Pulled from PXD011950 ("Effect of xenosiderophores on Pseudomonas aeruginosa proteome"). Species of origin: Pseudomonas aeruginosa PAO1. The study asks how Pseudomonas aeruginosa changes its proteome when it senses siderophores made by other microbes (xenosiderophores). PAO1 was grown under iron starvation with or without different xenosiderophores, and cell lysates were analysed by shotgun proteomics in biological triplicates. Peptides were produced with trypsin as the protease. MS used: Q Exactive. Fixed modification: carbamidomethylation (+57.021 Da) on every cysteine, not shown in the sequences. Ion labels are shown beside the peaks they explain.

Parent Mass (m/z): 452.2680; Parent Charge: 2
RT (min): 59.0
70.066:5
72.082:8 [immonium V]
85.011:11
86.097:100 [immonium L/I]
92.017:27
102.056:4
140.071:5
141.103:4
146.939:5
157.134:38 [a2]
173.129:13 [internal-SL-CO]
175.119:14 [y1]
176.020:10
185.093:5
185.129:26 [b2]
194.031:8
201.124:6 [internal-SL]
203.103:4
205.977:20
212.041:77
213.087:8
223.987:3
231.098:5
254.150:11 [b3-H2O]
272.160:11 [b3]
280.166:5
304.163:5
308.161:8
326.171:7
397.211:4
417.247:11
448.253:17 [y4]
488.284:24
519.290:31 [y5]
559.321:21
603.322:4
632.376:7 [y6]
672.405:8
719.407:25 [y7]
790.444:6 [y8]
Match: LASLASVSR (confident, 99%)
Molecular formula: C38H70N12O13
Calculated mass: 902.5185 Da
Precursor mass error: +3.2 ppm
Species: Pseudomonas aeruginosa
Measured neutral mass: 902.521 Da
Order not shown by the fragments: S6-S8
Probably mixed in: ETLAAIER [z=2] - 231.098 [b2], 304.163 [y2], 417.247 [y3], 488.284 [y4], 559.321 [y5], 672.405 [y6]